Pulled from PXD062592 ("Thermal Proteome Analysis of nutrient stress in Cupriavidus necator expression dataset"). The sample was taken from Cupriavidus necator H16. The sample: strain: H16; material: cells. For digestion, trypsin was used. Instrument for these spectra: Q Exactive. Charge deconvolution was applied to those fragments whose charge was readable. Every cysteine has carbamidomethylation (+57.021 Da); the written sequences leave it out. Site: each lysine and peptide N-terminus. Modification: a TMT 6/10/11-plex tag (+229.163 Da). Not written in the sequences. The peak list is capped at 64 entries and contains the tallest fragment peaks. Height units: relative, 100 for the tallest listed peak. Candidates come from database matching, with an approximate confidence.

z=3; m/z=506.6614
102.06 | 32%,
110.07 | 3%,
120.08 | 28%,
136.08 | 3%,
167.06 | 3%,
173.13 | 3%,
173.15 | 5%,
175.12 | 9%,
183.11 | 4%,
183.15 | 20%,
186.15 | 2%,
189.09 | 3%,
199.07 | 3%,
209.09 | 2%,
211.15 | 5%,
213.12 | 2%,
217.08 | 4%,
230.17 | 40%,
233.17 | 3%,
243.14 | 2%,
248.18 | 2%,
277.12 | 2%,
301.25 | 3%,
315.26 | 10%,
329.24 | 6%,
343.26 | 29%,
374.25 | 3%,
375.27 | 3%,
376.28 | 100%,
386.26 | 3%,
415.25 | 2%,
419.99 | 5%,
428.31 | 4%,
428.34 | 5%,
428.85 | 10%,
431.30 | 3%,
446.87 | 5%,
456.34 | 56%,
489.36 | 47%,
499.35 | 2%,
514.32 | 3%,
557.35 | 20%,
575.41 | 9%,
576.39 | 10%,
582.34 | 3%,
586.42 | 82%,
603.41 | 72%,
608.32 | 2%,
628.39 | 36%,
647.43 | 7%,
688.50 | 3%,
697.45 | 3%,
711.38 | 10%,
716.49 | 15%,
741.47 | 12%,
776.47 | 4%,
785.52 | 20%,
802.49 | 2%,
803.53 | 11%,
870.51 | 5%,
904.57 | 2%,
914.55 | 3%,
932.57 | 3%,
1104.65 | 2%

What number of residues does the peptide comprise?
Residue count: 9.

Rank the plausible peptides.
LLFISEPIK
ID confidence: 0.99

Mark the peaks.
{"imm E": 102.06, "imm F": 120.08, "internal PI-CO": 183.15, "internal SE-CO": 189.09, "internal SE-H2O": 199.07, "internal PI": 211.15, "internal SE": 217.08, "cleaved tag": 230.17, "a1": 315.26, "b1": 343.26, "internal LFI": 374.25, "y1": 376.28, "a2": 428.34, "b2": 456.34, "y2": 489.36, "a3": 575.41, "y3": 586.42, "b3": 603.41, "a4": 688.50, "y4-H2O": 697.45, "b4": 716.49, "b5-H2O": 785.52, "y5": 802.49, "b5": 803.53, "a6": 904.57, "b6-H2O": 914.55, "b6": 932.57}

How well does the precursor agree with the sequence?
Expected m/z 506.6618; deviation -0.7 ppm.

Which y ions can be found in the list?
y1, y2, y3 and y5.